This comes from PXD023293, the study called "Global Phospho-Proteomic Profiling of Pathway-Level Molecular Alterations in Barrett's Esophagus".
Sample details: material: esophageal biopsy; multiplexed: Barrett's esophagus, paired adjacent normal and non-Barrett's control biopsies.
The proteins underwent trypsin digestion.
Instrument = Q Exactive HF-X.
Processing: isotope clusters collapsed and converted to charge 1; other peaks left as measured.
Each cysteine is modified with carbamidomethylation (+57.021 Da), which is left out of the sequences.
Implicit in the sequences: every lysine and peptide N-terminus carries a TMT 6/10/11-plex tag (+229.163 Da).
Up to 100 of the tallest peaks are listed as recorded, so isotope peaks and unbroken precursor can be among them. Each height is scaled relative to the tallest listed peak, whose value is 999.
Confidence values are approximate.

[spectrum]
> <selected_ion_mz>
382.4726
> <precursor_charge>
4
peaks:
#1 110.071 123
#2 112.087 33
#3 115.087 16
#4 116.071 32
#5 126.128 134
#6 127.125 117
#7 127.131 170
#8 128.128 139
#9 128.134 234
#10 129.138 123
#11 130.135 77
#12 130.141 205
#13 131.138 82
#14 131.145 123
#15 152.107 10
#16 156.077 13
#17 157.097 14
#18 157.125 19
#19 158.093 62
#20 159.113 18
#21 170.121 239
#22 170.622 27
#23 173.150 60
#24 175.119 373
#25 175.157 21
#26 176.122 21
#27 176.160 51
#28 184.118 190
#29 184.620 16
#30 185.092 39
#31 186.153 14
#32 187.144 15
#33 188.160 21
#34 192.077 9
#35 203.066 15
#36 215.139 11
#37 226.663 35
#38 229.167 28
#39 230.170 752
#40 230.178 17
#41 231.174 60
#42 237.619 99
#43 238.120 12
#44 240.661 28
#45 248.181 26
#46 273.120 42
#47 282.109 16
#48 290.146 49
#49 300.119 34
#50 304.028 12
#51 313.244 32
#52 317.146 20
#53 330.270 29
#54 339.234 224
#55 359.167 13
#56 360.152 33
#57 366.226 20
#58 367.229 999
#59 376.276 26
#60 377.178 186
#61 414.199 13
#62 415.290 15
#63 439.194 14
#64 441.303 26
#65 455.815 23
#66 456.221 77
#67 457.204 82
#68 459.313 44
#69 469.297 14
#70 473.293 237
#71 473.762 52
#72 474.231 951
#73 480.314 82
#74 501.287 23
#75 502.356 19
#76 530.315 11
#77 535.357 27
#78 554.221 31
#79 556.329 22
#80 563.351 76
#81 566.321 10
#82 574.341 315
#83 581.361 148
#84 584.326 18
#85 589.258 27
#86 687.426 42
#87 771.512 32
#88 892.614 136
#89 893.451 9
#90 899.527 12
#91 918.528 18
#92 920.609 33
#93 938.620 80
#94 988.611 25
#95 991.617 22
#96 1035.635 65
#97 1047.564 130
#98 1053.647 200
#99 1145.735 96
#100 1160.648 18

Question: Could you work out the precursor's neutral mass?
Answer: Mass (neutral) 1525.861 Da, computed as (m/z − 1.00728) × 4.

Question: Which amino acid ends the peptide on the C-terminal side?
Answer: Arginine [R].

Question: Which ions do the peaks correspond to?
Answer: [(175.119, "y1"), (290.146, "y2"), (377.178, "y3"), (474.231, "y4"), (237.619, "y4²⁺"), (589.258, "y5"), (473.762, "y6²⁺"), (1047.564, "y7"), (1160.648, "y8"), (367.229, "b1"), (184.118, "b1²⁺"), (480.314, "b2"), (240.661, "b2²⁺"), (581.361, "b3"), (938.620, "b4"), (1053.647, "b5"), (158.093, "y1-NH3"), (273.120, "y2-NH3"), (359.167, "y3-H2O"), (360.152, "y3-NH3"), (456.221, "y4-H2O"), (457.204, "y4-NH3"), (563.351, "b3-H2O"), (920.609, "b4-H2O"), (1035.635, "b5-H2O"), (339.234, "a1"), (157.097, "PS-CO internal"), (185.092, "PS internal"), (187.144, "IT-CO internal"), (203.066, "SD internal"), (215.139, "IT internal"), (282.109, "DPS-H2O internal"), (300.119, "DPS internal"), (441.303, "TK-H2O internal"), (459.313, "TK internal"), (473.293, "KD internal"), (556.329, "TKD-H2O internal"), (574.341, "TKD internal"), (687.426, "ITKD internal"), (110.071, "immonium H"), (112.087, "immonium R-NH3"), (230.170, "intact tag"), (126.128, "tag reporter"), (127.125, "tag reporter"), (127.131, "tag reporter"), (128.128, "tag reporter"), (128.134, "tag reporter"), (129.138, "tag reporter"), (130.135, "tag reporter"), (130.141, "tag reporter"), (131.138, "tag reporter"), (131.145, "tag reporter"), (176.122, "y1 13C"), (184.620, "b1²⁺ 13C"), (231.174, "intact tag 13C"), (238.120, "y4²⁺ 13C")]

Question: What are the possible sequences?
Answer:
1. HITKDPSDR 0.99